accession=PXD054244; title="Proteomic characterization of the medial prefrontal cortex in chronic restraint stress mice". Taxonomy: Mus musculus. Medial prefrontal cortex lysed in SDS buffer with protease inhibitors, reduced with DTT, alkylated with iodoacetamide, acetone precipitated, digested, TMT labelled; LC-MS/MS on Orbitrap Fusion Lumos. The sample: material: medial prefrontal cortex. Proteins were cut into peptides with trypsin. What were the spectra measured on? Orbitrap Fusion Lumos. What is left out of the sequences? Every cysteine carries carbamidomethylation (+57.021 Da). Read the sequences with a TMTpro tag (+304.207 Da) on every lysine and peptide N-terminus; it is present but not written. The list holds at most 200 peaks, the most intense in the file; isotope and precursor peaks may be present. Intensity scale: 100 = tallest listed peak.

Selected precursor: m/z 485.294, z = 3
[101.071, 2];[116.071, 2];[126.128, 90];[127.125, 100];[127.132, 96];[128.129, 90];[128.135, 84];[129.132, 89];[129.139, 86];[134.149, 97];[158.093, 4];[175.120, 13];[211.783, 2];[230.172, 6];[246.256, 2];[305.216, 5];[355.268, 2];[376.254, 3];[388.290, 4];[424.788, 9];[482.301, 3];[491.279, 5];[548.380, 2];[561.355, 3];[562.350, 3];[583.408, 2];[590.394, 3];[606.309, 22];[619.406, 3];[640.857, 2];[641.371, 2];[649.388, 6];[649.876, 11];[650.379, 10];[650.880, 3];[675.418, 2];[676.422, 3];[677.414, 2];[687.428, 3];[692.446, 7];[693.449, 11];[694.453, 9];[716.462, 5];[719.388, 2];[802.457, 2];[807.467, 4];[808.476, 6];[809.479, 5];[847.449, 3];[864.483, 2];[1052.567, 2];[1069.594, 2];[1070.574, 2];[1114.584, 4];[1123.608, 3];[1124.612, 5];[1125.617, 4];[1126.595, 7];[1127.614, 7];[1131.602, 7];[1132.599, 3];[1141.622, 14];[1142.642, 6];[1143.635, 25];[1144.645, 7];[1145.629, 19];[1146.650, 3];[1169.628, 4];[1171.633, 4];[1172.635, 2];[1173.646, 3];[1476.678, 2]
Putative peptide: ADDIQKR
Confidence: 50%
Runners-up: ADDLQKR [50%]
The sequence fits with Ile and with Leu.
Measured neutral mass: 1452.860 Da
Fragment assignments under the best match:
101.071 imm Q
126.128 reporter
127.125 reporter
127.132 reporter
128.129 reporter
128.135 reporter
129.132 reporter
129.139 reporter
134.149 reporter
158.093 y1-NH3
175.120 y1
305.216 whole tag
376.254 b1
424.788 y4^2
482.301 y5^2
491.279 b2
590.394 y2-NH3
606.309 b3
719.388 b4
847.449 b5